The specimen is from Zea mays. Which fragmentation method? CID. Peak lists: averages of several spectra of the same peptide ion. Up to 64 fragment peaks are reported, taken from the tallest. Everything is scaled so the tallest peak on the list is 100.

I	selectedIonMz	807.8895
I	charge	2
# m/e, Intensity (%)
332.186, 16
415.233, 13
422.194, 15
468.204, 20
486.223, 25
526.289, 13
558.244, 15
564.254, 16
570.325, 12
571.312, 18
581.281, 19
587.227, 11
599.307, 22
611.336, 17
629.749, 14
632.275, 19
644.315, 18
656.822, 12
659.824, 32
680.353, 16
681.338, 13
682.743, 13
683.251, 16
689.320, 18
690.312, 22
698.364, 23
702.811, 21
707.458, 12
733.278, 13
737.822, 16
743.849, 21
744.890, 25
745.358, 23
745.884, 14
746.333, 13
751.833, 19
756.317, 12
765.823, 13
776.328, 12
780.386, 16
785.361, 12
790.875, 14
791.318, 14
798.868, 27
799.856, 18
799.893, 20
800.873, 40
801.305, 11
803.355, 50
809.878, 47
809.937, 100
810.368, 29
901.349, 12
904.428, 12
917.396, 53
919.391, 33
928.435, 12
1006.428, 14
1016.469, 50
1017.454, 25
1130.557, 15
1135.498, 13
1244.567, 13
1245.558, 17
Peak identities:
332.186 → y3+
468.204 → b4-H2O+
486.223 → b4+
581.281 → b5-H2O+
599.307 → b5+
680.353 → b6-H2O+
681.338 → b6-NH3+
689.320 → y7+
698.364 → b6+
798.868 → precursor-H2O++
803.355 → y8+
917.396 → y9+
1016.469 → y10+
1244.567 → y12+
1245.558 → y12+ iso1
What it could be:
* EQLDIVNNN(deam)GGQANK: 0.85
* EQLDIVNNNGGQ(deam)ANK: 0.10
The doubt is over which residue is modified.
Theoretical neutral mass: 1613.7645 Da | Intensity explained: 29%